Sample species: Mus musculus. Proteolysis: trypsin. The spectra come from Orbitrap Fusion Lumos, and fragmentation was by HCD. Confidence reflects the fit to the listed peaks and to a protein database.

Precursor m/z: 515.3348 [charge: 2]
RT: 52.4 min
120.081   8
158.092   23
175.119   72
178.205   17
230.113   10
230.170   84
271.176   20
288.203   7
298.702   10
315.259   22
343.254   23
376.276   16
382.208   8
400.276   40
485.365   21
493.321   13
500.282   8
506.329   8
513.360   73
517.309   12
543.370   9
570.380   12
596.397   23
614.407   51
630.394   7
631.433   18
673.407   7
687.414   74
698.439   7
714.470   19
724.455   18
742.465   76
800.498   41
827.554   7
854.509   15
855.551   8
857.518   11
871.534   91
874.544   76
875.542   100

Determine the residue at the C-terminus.
R, that is, arginine.

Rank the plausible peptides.
  [+229.1629]-LGITQLR (high, 99%)

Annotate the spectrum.
y1-17: 158.092
y1: 175.119
int. TQ: 230.113
tag ion: 230.170
y2-17: 271.176
y2: 288.203
a1: 315.259
b1: 343.254
b2: 400.276
a3: 485.365
y4-17: 500.282
prec-18^2+: 506.329
b3: 513.360
y4: 517.309
b4-18: 596.397
b4: 614.407
y5: 630.394
y6: 687.414
a5: 714.470
b5-18: 724.455
b5: 742.465
a6: 827.554
b6: 855.551